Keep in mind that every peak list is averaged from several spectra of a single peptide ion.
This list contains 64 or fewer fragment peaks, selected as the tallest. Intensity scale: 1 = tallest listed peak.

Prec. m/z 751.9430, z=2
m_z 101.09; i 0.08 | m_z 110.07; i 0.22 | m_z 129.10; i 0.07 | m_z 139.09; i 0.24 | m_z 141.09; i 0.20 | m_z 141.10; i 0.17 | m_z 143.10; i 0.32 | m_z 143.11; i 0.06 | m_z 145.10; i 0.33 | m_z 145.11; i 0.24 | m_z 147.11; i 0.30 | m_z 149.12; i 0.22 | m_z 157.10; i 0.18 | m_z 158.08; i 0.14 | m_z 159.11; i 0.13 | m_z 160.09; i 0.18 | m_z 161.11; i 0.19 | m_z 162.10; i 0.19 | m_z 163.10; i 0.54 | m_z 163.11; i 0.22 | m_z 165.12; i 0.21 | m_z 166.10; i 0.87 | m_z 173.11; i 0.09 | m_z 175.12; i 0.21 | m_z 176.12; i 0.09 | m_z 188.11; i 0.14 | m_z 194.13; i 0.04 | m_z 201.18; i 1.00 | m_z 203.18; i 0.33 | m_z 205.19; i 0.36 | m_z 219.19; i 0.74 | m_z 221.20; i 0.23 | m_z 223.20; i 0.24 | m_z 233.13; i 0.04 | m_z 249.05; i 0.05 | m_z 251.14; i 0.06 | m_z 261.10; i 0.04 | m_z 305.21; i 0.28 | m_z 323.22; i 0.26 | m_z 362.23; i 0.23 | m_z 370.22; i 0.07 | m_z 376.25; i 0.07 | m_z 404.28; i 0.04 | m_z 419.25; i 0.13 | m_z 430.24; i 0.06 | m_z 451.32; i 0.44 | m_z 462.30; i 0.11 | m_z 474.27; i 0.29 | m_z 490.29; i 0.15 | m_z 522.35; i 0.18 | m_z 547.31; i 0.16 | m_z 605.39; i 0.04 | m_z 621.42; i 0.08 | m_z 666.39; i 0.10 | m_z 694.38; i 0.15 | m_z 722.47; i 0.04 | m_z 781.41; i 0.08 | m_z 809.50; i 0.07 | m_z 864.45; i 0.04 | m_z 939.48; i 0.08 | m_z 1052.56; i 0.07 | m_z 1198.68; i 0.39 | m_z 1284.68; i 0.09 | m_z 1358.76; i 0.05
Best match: [iTRAQ8plex]-GGAGFSTGLK[iTRAQ8plex]
Conf.: 0.90
Modifications: an iTRAQ 8-plex tag on the N-terminus and an iTRAQ 8-plex tag on K10; Explained intensity: 17%; Backbone bonds with an ion: 9 of 9; Protein match: NADH-quinone oxidoreductase subunit F (nuoF, P31979); Residues the ladder does not order: none
Assignments: {"tag ion": 305.21, "b1": 362.23, "b2": 419.25, "y1": 451.32, "a3": 462.30, "b3": 490.29, "b4": 547.31, "y3": 621.42, "a5": 666.39, "b5": 694.38, "y4": 722.47, "b6": 781.41, "y5": 809.50, "b7-H2O": 864.45, "b8": 939.48, "b9": 1052.56}

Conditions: The sample was prepared from Escherichia coli. These are HCD spectra.